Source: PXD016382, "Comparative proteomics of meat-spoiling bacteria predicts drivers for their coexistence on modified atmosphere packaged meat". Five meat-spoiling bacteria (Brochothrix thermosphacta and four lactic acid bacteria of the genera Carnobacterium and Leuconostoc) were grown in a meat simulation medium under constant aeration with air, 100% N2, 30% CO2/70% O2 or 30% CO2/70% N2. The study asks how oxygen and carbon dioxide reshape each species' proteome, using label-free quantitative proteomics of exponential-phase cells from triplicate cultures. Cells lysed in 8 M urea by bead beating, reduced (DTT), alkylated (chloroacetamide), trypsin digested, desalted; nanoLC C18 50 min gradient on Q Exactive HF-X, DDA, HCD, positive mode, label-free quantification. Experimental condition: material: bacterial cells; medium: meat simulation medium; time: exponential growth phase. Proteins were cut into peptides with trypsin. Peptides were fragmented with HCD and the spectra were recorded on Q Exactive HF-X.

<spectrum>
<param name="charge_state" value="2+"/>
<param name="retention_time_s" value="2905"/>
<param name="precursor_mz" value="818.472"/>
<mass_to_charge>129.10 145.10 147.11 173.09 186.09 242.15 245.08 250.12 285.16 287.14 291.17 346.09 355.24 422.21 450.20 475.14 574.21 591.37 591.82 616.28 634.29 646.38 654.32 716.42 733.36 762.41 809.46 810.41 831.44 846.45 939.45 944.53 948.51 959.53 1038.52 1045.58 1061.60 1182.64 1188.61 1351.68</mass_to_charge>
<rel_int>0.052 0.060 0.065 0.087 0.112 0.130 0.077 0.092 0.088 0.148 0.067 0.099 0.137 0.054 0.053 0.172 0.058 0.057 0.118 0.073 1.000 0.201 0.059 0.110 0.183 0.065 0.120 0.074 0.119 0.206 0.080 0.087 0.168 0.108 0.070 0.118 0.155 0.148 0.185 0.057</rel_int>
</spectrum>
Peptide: LQLVHTLN[Deamidated]GSGLAVGR
Reliability: 0.90
Modifications: deamidation on N8
Theoretical neutral mass: 1634.9104 Da
Intensity explained: 22%
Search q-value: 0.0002
Precursor neutral mass: 1634.929 Da
Annotation:
- b2, 242.15
- b3, 355.24
- b5, 591.37
- y12^2, 591.82
- y8, 716.42
- p-H2O^2, 809.46
- y9, 831.44
- y10, 944.53
- y11, 1045.58
- y12, 1182.64